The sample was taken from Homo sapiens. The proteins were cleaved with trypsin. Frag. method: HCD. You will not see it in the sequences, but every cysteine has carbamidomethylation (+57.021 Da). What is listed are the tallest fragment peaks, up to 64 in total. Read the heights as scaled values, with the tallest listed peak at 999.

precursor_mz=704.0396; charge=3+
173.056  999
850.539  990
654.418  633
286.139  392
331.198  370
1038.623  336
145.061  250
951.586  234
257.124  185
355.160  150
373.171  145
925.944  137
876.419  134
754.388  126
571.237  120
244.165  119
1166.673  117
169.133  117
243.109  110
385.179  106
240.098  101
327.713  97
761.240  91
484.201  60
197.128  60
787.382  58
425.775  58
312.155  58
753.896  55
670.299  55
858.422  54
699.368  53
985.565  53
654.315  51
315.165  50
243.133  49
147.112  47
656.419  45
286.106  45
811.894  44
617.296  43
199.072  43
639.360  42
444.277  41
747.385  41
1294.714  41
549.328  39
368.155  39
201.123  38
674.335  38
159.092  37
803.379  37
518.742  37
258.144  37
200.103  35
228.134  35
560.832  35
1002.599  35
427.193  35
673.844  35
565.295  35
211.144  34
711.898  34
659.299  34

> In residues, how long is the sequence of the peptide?
A total of 19 residues.

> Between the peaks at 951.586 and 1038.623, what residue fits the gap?
The residue matching the gap of 87.037 is serine (S), residue mass 87.032.

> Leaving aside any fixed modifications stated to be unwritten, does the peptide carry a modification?
Yes, specifically carbamylation on the N-terminus.

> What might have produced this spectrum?
* [Carbamyl]-ELSESVQQQSTPVPLISPK	confident, 99%

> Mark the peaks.
mz,ion
145.061,a1
147.112,y1
169.133,int. PV-CO
173.056,b1
197.128,int. PV
201.123,int. LS
211.144,int. PL
228.134,int. VQ
244.165,y2
257.124,int. QQ
258.144,a2
286.139,b2
315.165,int. SVQ
327.713,y6++
331.198,y3
355.160,b3-H2O
373.171,b3
385.179,int. QQQ
425.775,y8++
444.277,y4
484.201,b4-H2O
571.237,b5-H2O
639.360,y12-NH3++
654.418,y6
670.299,b6-H2O
711.898,y13++
850.539,y8
951.586,y9
1038.623,y10
1166.673,y11

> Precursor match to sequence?
The error is +0.8 ppm relative to the theoretical m/z of 704.0391.

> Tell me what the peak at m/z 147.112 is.
That's y1 at m/z 147.112, in other words the last residue (K), charge 1+.

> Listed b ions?
b1, b2 and b3.